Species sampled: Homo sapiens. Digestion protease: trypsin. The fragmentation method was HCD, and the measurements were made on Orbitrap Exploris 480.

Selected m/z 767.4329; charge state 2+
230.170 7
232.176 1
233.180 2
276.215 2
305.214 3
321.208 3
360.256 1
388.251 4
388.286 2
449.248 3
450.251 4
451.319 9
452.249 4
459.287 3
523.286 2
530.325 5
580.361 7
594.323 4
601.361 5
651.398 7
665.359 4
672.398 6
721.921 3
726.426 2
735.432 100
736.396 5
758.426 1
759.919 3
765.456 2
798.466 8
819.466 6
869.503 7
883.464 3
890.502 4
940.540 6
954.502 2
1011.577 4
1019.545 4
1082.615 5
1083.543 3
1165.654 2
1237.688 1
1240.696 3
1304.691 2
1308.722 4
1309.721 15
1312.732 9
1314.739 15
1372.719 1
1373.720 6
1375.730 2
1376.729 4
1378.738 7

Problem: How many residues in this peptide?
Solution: The peptide has 9 residues.

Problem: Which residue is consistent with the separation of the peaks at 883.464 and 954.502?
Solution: Measured gap 71.038 versus residue mass 71.037: a match to alanine (A).

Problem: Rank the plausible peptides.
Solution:
  [TMTpro]-M[Oxidation]AAAAFAEK[TMTpro] (prob. 99%)

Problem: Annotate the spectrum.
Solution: 305.214 cleaved tag; 451.319 y1+; 452.249 b1+; 459.287 b2-CH4SO+; 523.286 b2+; 530.325 b3-CH4SO+; 580.361 y2+; 594.323 b3+; 601.361 b4-CH4SO+; 651.398 y3+; 665.359 b4+; 672.398 b5-CH4SO+; 735.432 p-CH4SO++; 736.396 b5+; 758.426 p-H2O++; 798.466 y4+; 819.466 b6-CH4SO+; 869.503 y5+; 883.464 b6+; 890.502 b7-CH4SO+; 940.540 y6+; 954.502 b7+; 1011.577 y7+; 1019.545 b8-CH4SO+; 1082.615 y8+; 1083.543 b8+

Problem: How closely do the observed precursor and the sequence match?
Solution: Theory gives m/z 767.4332; the error is then -0.4 ppm.